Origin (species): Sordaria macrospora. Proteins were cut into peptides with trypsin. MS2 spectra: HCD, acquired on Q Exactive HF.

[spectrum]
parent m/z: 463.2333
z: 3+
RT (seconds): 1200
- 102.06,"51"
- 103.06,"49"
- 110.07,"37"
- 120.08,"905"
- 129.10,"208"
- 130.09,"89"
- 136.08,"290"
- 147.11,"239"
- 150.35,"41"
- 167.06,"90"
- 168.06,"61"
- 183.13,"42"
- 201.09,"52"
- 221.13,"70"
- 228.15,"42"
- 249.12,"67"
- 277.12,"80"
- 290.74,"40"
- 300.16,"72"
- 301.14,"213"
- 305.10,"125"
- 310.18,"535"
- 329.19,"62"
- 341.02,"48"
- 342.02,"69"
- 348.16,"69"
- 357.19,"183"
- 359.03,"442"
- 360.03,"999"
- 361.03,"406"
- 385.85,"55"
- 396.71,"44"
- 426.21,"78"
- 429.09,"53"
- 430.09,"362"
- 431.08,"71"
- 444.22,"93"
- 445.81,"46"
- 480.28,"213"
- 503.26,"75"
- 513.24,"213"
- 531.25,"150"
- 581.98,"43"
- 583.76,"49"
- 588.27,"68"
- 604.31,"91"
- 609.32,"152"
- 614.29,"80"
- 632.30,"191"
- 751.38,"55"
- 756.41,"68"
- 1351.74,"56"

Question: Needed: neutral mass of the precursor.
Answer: It comes to 1386.678 Da, via (m/z − 1.00728) × 3.

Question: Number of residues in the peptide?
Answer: It has 12 residues.

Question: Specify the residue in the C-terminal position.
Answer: Lysine (K)

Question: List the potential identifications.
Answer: RAESSTFEAVYK
Probability: 99%

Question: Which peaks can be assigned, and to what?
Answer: 147.11 [y1]; 310.18 [y2]; 480.28 [y4]; 609.32 [y5]; 228.15 [b2]; 357.19 [b3]; 444.22 [b4]; 531.25 [b5]; 632.30 [b6]; 129.10 [y1-H2O]; 130.09 [y1-NH3]; 426.21 [b4-H2O]; 513.24 [b5-H2O]; 614.29 [b6-H2O]; 329.19 [a3]; 503.26 [a5]; 604.31 [a6]; 201.09 [int. AE]; 221.13 [int. TF-CO]; 249.12 [int. TF]; 277.12 [int. FE]; 300.16 [int. EAV]; 348.16 [int. FEA]; 102.06 [imm. E]; 120.08 [imm. F]; 136.08 [imm. Y]

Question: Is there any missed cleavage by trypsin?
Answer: 1, C-terminal to R1.

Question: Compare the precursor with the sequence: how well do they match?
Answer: m/z calculated: 463.2333. Resulting error: +0.1 ppm.